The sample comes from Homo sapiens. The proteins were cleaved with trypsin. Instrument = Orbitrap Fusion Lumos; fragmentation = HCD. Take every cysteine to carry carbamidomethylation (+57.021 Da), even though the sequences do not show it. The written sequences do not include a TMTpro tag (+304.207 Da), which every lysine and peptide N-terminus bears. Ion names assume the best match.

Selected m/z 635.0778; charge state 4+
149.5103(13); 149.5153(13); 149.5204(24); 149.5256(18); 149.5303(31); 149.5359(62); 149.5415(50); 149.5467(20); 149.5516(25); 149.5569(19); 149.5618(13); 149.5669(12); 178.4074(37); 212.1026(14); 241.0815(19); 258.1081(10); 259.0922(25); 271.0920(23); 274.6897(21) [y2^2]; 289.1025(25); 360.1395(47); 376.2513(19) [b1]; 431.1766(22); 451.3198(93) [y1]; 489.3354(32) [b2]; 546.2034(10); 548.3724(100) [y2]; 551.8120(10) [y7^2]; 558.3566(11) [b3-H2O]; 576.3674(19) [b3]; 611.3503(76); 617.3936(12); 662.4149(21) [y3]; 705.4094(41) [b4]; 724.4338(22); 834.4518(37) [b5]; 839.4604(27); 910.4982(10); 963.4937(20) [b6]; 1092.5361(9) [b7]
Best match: AISEEEEEVDPNTQNPK - 0.99
Share of listed intensity explained: 39% | Bonds covered: 11 of 16 | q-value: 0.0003 | Source protein: Huntingtin (HTT, P42858) | Neutral mass: 2536.282 Da